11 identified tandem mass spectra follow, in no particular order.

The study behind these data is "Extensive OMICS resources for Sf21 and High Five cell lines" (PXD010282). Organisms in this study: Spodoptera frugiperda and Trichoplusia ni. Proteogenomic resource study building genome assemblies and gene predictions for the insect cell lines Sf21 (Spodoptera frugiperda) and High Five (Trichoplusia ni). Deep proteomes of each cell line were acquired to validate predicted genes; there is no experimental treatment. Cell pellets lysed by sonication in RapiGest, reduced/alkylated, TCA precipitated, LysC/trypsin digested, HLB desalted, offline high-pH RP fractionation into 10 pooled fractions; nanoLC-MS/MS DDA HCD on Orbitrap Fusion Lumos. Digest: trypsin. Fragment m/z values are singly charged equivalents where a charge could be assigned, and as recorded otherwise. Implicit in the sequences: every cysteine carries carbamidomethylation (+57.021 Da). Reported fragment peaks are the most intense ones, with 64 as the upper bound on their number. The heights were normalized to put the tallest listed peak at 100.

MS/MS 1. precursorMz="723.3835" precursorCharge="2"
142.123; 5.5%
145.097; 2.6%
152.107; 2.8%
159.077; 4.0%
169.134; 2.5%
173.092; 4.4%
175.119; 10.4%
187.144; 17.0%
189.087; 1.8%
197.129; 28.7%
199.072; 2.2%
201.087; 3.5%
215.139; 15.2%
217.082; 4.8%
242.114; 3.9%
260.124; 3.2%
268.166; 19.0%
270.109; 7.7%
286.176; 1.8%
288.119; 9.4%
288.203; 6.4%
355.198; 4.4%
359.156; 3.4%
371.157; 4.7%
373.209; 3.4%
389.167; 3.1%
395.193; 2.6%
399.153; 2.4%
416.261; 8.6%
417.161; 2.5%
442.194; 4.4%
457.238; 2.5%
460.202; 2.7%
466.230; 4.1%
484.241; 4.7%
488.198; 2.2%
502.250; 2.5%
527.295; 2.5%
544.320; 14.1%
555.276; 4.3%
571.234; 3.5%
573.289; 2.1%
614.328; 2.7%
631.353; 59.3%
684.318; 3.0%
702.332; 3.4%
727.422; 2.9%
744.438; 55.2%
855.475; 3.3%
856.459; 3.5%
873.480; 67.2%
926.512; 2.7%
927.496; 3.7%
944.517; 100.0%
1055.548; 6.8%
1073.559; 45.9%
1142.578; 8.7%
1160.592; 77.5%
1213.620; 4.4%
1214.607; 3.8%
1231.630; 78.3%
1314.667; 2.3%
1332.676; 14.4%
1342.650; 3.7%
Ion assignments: 175.12 is y1; 288.20 is y2; 416.26 is y3; 544.32 is y4; 631.35 is y5; 744.44 is y6; 873.48 is y7; 944.52 is y8; 1073.56 is y9; 1160.59 is y10; 1231.63 is y11; 1332.68 is y12; 215.14 is b2; 286.18 is b3; 373.21 is b4; 502.25 is b5; 573.29 is b6; 702.33 is b7; 527.30 is y4-17; 614.33 is y5-17; 855.48 is y7-18; 856.46 is y7-17; 926.51 is y8-18; 927.50 is y8-17; 1055.55 is y9-18; 1142.58 is y10-18; 1213.62 is y11-18; 1214.61 is y11-17; 1314.67 is y12-18; 197.13 is b2-18; 268.17 is b3-18; 355.20 is b4-18; 484.24 is b5-18; 555.28 is b6-18; 684.32 is b7-18; 187.14 is a2; 145.10 is int TA-28; 159.08 is int AS; 173.09 is int TA; 189.09 is int SE-28; 199.07 is int SE-18; 201.09 is int EA; 217.08 is int SE; 242.11 is int TAS-18; 260.12 is int TAS; 270.11 is int ASE-18; 288.12 is int ASE; 359.16 is int ASEA; 389.17 is int TASE; 417.16 is int SEAE; 457.24 is int LSQQ
Best match: LTASEAELSQQLR
Confidence: near certain
Mods: none
Protein: Nucleoprotein TPR (LOC113495827, A0A7E5VQQ7)

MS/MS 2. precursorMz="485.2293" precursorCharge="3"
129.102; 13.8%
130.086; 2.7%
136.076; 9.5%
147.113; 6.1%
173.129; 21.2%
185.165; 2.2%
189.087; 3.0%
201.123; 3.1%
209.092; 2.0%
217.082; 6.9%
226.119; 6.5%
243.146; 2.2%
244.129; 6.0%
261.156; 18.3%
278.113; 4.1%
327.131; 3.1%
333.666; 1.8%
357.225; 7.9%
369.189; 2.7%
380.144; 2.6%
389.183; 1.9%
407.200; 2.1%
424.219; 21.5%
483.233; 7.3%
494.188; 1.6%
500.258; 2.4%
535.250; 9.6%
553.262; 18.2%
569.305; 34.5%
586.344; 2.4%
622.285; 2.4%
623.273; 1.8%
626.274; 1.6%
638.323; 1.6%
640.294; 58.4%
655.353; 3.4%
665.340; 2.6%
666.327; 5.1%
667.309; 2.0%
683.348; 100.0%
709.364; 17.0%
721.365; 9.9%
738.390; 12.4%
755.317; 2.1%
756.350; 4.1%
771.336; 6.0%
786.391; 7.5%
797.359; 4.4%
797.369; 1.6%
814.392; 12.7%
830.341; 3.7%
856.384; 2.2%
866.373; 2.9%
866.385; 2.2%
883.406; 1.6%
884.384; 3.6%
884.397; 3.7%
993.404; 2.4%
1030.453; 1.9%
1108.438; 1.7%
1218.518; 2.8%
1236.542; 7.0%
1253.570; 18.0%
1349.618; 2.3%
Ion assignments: 147.11 is y1; 261.16 is y2; 424.22 is y3; 553.26 is y4; 640.29 is y5; 771.34 is y6; 1253.57 is y10; 201.12 is b2; 357.23 is b3; 569.31 is b5; 683.35 is b6; 814.39 is b7; 129.10 is y1-18; 130.09 is y1-17; 243.15 is y2-18; 244.13 is y2-17; 535.25 is y4-18; 622.29 is y5-18; 623.27 is y5-17; 1236.54 is y10-17; 1349.62 is y11-17; 665.34 is b6-18; 666.33 is b6-17; 333.67 is b6-17(2+); 797.36 is b7-17; 883.41 is b8-18; 884.40 is b8-17; 173.13 is a2; 655.35 is a6; 786.39 is a7; 189.09 is int SE-28; 217.08 is int SE; 278.11 is int YN; 327.13 is int PDN; 369.19 is int RPD; 380.14 is int SEY; 483.23 is int RPDN; 494.19 is int SEYN; 136.08 is imm(Y)
Best match: SIRPDNMSEYNK
Confidence: near certain
Mods: none

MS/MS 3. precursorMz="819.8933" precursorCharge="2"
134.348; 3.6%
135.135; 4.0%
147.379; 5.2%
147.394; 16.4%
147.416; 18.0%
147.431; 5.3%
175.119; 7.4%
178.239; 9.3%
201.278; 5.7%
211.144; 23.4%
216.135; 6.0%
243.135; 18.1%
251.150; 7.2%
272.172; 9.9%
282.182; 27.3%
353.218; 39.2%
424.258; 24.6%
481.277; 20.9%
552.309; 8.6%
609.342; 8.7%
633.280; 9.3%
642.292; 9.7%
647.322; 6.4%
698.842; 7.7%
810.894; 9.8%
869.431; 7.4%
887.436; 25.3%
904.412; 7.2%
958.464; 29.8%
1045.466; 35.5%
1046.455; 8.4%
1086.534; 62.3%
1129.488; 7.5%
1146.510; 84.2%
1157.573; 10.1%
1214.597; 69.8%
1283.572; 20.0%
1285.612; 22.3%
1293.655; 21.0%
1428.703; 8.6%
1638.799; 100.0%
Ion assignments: 175.12 is y1; 272.17 is y2; 1045.47 is y8; 1146.51 is y9; 1283.57 is y10; 642.29 is y10(2+); 698.84 is y11(2+); 243.14 is b2; 1129.49 is y9-17; 633.28 is y10-18(2+); 810.89 is prec-18(2+)
Best match: LEIHTFNQSCHPR
Confidence: near certain
Mods: only the fixed ones
Protein: UTP--glucose-1-phosphate uridylyltransferase (LOC113501660, A0A7E5WD39)

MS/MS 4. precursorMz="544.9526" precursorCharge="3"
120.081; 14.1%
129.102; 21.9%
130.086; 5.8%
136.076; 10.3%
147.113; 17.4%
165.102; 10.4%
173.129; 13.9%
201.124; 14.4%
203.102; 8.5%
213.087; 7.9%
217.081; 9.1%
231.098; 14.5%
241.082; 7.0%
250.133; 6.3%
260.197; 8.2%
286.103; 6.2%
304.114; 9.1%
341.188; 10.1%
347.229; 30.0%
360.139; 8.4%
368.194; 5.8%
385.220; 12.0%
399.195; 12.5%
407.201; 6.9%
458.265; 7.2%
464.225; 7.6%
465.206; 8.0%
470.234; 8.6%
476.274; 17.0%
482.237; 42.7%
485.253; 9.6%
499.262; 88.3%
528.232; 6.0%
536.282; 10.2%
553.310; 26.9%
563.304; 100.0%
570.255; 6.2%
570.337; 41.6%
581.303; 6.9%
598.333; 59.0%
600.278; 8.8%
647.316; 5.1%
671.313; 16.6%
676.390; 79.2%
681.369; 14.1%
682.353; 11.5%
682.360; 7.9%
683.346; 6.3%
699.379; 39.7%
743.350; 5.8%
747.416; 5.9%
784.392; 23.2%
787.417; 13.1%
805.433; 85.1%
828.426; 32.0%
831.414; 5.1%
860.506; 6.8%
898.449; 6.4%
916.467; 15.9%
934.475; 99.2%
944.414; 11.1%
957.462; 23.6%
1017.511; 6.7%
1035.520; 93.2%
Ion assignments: 147.11 is y1; 260.20 is y2; 347.23 is y3; 476.27 is y4; 563.30 is y5; 676.39 is y6; 805.43 is y7; 934.48 is y8; 1035.52 is y9; 385.22 is b4; 499.26 is b5; 250.13 is b5(2+); 598.33 is b6; 699.38 is b7; 828.43 is b8; 957.46 is b9; 129.10 is y1-18; 130.09 is y1-17; 458.27 is y4-18; 787.42 is y7-18; 916.47 is y8-18; 1017.51 is y9-18; 120.08 is b3-18(2+); 368.19 is b4-17; 482.24 is b5-17; 581.30 is b6-17; 681.37 is b7-18; 682.35 is b7-17; 341.19 is b7-18(2+); 470.23 is b9-18(2+); 570.34 is a6; 173.13 is int VT-28; 201.12 is int VT; 203.10 is int TE-28; 213.09 is int TE-18; 217.08 is int SE; 231.10 is int TE; 286.10 is int SES-18; 304.11 is int SES; 360.14 is int TEE
Best match: KAGQNVTEELSESIK
Confidence: near certain
Mods: none

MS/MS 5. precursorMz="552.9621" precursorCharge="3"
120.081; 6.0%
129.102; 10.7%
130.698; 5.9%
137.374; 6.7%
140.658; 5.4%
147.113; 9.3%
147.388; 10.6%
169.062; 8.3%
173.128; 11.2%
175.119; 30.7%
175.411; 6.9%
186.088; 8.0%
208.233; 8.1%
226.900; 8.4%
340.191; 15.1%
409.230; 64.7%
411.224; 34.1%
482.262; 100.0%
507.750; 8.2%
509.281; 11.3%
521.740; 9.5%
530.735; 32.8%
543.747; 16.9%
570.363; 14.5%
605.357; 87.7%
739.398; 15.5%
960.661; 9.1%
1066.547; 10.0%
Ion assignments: 175.12 is y1; 409.23 is y3; 605.36 is y5; 739.40 is b7
Best match: LPDKVDAPSEPVPHR
Confidence: very likely
Mods: none
Protein: Uncharacterized protein LOC113508089 (LOC113508089, A0A7E5X397)

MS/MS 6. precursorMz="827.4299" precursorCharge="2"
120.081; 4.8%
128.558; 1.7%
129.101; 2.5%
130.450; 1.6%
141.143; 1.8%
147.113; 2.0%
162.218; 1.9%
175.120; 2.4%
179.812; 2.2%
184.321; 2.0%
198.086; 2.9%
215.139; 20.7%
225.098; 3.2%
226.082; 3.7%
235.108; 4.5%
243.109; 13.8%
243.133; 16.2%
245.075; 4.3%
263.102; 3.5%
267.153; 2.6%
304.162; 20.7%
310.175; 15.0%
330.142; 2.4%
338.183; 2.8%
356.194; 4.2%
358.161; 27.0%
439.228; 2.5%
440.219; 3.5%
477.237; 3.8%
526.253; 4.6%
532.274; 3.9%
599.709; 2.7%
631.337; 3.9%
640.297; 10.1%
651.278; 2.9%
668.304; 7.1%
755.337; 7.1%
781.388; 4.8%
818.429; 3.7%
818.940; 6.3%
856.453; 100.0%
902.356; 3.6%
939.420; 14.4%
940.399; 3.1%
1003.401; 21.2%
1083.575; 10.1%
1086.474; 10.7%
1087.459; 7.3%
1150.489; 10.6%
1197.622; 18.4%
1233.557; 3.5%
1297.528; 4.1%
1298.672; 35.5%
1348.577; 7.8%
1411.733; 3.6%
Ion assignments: 175.12 is y1; 304.16 is y2; 532.27 is y4; 631.34 is y5; 856.45 is y7; 1083.58 is y9; 1197.62 is y10; 1298.67 is y11; 243.11 is b2; 356.19 is b3; 225.10 is b2-18; 226.08 is b2-17; 338.18 is b3-18; 439.23 is b4-18; 440.22 is b4-17; 668.30 is b6-17; 781.39 is b7-17; 818.43 is prec-18(2+); 215.14 is int IT; 245.08 is int DE; 330.14 is int TNN; 358.16 is int LDE
Best match: QNITNNIPQVLDER
Confidence: near certain
Mods: none
Protein: Protein-associating with the carboxyl-terminal domain of ezrin (LOC113492504, A0A7E5VBW5)

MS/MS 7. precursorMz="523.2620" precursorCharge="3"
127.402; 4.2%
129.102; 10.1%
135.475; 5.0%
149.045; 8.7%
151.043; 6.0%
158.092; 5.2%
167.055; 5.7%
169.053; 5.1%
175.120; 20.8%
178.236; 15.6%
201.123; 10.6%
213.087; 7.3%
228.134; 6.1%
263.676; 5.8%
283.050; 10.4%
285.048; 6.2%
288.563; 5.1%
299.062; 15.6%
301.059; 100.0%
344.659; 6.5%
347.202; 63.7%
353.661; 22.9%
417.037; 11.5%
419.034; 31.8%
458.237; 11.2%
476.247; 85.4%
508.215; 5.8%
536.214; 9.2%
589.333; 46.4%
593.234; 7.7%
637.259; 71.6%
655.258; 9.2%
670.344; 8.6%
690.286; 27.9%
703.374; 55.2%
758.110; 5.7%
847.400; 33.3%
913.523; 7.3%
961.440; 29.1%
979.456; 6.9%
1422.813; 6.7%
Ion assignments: 175.12 is y1; 347.20 is y3; 476.25 is y4; 589.33 is y5; 703.37 is y6; 913.52 is y8; 655.26 is b6; 979.46 is b9; 158.09 is y1-17; 458.24 is y4-18; 536.21 is b5-18; 637.26 is b6-18; 847.40 is b8-18; 961.44 is b9-18; 228.13 is int LN
Best match: EEGTHTPLNIETAR
Confidence: very likely
Mods: none
Protein: Protein zwilch (LOC113496621, A0A7E5VTM9)

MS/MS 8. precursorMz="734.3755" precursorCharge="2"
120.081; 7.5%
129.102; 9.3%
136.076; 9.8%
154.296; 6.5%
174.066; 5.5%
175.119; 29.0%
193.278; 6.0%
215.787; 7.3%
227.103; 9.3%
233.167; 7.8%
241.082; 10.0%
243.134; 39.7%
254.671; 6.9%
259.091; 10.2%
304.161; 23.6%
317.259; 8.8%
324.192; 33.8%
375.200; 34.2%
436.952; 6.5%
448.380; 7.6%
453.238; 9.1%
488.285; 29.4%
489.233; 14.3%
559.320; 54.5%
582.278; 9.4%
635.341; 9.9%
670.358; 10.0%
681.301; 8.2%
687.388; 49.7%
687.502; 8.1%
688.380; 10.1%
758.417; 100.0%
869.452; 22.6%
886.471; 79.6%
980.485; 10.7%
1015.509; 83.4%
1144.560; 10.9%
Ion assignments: 175.12 is y1; 304.16 is y2; 375.20 is y3; 488.29 is y4; 559.32 is y5; 687.39 is y6; 758.42 is y7; 886.47 is y8; 1015.51 is y9; 1144.56 is y10; 324.19 is b3; 453.24 is b4; 582.28 is b5; 980.49 is b9; 670.36 is y6-17; 869.45 is y8-17; 241.08 is int EE-18; 243.13 is int LE; 259.09 is int EE
Best match: [-17.0265]-QVLEEQAQALAER
Confidence: near certain
Mods: cyclisation to pyroglutamate on the N-terminus
Protein: Uncharacterized protein LOC113494126 isoform X1 (LOC113494126, A0A7E5VIJ3)

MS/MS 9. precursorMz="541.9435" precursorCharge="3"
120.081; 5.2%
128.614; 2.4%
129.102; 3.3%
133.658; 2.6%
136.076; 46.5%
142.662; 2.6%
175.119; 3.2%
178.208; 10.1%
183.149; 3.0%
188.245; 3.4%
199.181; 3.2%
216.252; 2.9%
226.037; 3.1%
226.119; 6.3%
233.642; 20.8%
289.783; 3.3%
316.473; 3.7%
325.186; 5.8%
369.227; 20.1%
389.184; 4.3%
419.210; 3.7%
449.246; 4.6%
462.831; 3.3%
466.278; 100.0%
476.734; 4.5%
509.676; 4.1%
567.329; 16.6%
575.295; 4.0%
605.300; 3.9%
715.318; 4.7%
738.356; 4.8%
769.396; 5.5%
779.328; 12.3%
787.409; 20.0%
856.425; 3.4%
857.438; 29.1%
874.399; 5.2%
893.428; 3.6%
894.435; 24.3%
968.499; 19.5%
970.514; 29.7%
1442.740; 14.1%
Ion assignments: 175.12 is y1; 369.23 is y3; 466.28 is y4; 233.64 is y4(2+); 567.33 is y5; 787.41 is y7; 389.18 is b3; 738.36 is b6; 894.44 is b8; 449.25 is y4-17; 769.40 is y7-18; 1442.74 is y13-18; 226.12 is int PQ; 325.19 is int PQV; 136.08 is imm(Y)
Best match: YPQVSYVGYTPPPR
Confidence: near certain
Mods: none

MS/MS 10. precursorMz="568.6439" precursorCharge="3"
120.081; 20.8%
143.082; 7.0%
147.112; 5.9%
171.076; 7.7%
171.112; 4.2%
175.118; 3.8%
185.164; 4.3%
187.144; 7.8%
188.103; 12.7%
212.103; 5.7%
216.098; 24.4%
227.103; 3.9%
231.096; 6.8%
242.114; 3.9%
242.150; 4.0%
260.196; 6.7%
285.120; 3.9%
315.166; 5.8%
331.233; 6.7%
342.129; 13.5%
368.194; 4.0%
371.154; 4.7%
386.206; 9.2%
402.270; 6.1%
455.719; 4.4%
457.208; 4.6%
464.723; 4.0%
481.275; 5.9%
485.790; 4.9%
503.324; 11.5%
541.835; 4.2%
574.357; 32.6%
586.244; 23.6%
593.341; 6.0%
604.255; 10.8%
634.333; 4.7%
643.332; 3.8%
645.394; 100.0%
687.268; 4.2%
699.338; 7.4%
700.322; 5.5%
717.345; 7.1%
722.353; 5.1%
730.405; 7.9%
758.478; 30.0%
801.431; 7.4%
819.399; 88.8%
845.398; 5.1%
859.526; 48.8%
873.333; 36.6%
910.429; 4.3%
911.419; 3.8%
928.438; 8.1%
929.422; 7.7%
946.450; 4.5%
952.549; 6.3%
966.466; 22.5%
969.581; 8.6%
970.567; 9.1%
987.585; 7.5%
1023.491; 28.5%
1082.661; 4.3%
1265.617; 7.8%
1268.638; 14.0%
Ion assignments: 147.11 is y1; 260.20 is y2; 331.23 is y3; 402.27 is y4; 503.32 is y5; 574.36 is y6; 645.39 is y7; 758.48 is y8; 859.53 is y9; 987.59 is y10; 216.10 is b2; 604.26 is b6; 717.35 is b7; 845.40 is b8; 946.45 is b9; 969.58 is y10-18; 970.57 is y10-17; 485.79 is y10-17(2+); 1082.66 is y11-18; 541.84 is y11-18(2+); 285.12 is b3-18; 457.21 is b5-18; 586.24 is b6-18; 699.34 is b7-18; 700.32 is b7-17; 928.44 is b9-18; 929.42 is b9-17; 188.10 is a2; 143.08 is int AA; 231.10 is int TE; 242.15 is int LQ; 315.17 is int AATA
Best match: NTSATELQTIAATAALK
Confidence: near certain
Mods: none
Protein: 3-ketoacyl-CoA thiolase, mitochondrial (LOC113502224, A0A7E5WFP5)

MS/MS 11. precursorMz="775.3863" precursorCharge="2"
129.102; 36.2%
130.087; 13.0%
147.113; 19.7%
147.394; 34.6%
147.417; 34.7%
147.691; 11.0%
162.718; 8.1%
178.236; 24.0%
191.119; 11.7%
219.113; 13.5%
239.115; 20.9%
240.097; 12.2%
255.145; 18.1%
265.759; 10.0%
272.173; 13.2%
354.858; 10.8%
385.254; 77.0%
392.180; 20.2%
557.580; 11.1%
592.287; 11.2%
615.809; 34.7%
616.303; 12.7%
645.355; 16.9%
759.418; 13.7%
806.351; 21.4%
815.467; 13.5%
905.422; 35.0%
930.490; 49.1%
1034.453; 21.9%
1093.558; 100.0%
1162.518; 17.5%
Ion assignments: 147.11 is y1; 645.36 is y5; 815.47 is y7; 930.49 is y8; 1093.56 is y9; 615.81 is y10(2+); 219.11 is b2; 806.35 is b7; 905.42 is b8; 1034.45 is b9; 1162.52 is b10; 129.10 is y1-18; 130.09 is y1-17; 191.12 is a2; 239.12 is int TH
Best match: FATHYDAVEQQLK
Confidence: near certain
Mods: none